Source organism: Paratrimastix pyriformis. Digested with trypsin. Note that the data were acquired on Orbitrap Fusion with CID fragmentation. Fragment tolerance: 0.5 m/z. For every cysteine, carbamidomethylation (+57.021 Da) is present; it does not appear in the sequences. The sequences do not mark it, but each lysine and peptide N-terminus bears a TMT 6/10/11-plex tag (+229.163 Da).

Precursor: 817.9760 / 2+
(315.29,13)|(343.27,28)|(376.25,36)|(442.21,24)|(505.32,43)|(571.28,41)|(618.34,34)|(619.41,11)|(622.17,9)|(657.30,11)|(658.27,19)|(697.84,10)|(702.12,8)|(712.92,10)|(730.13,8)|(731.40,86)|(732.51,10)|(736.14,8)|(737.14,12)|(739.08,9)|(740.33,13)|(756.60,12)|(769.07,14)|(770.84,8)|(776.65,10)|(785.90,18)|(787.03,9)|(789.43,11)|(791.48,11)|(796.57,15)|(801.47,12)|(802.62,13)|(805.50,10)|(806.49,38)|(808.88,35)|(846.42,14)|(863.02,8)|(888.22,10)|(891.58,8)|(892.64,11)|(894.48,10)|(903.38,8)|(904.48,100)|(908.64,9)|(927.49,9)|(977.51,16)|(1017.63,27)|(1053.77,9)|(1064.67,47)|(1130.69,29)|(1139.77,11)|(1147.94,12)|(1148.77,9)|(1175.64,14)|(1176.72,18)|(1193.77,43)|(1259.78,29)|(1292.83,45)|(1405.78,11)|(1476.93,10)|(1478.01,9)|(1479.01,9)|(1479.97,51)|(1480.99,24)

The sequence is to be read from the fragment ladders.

The precursor, m/z 817.9760 with charge state 2+, has neutral mass 1633.937 Da.

y ions in order from the C-terminus, measured from water plus a proton (19.018):
y1 376.25: +357.23 = K(+229.16)
y2 505.32: +129.07 = E
y3 618.34: +113.02 = L/I
y4 731.40: +113.06 = L/I
y5 846.42: +115.02 = D
y6 977.51: +131.09 = M
y7 1064.67: +87.16 = S
y8 1193.77: +129.10 = E
y9 1292.83: +99.06 = V
From the end of the y ladder to the whole peptide (MH+): 342.11 = L/I with the terminal +229.16

From a start of one proton (1.007), the b ions read from the N-terminal end:
b1 343.27: +342.26 = L/I with the terminal +229.16
b2 442.21: +98.94 = V
b3 571.28: +129.07 = E
b4 658.27: +86.99 = S
b5 789.43: +131.16 = M
b6 904.48: +115.05 = D
b7 1017.63: +113.15 = L/I
b8 1130.69: +113.06 = L/I
b9 1259.78: +129.09 = E
From the final b ion to the whole peptide (MH+ minus water): 357.15 = K(+229.16)

Match = LVESMDLIEK, mass (calc.) = 1633.937 Da. The masses do not tell L from I, so that choice is not read from the ladders.

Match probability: 99%
Fragment annotation: a_1 315.29; b_1 343.27; y_1 376.25; b_2 442.21; y_2 505.32; b_3 571.28; y_3 618.34; y_3 M+1 619.41; b_4 658.27; y_4 731.40; y_4 M+1 732.51; b_5 789.43; prec-H2O^2 808.88; y_5 846.42; b_6 904.48; y_6 977.51; b_7 1017.63; y_7 1064.67; b_8 1130.69; y_8-H2O 1175.64; y_8 1193.77; b_9 1259.78; y_9 1292.83